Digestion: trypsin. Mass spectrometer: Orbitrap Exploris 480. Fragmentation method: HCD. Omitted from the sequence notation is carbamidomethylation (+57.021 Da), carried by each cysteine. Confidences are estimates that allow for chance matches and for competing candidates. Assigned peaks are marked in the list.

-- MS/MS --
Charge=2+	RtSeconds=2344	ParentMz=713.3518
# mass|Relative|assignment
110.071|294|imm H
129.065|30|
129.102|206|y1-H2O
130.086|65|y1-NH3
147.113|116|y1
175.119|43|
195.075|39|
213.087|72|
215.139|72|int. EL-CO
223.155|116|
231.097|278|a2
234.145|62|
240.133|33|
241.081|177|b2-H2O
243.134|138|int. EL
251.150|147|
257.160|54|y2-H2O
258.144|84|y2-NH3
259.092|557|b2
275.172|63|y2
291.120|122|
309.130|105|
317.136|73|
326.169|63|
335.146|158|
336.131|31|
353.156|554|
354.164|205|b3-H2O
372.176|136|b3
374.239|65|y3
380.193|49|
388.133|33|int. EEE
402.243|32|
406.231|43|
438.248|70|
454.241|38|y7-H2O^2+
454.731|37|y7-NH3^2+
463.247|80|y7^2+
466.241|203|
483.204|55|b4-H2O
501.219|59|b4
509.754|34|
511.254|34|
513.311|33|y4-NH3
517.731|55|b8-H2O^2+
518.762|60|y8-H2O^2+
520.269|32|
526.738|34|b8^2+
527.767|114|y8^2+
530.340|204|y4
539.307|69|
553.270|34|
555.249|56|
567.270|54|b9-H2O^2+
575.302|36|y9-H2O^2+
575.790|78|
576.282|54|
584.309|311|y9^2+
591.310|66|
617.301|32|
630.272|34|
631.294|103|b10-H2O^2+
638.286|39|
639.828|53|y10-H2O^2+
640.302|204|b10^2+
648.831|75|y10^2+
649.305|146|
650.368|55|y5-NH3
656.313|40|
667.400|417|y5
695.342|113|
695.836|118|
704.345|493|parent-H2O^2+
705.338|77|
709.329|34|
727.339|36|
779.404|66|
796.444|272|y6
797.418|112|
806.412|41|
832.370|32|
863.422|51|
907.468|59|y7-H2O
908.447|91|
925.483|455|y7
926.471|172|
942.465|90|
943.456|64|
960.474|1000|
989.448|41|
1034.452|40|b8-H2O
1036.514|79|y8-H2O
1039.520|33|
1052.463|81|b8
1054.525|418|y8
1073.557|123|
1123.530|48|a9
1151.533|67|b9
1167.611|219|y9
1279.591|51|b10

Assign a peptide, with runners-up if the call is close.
{"EELEEEHRVQK": "secure, 99%"}

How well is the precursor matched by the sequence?
Error in ppm: -0.4 (calculated m/z 713.3521).

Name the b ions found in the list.
b2, b3, b4, b8, b9 and b10.

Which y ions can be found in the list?
y1, y2, y3, y4, y5, y6, y7, y8, y9 and y10.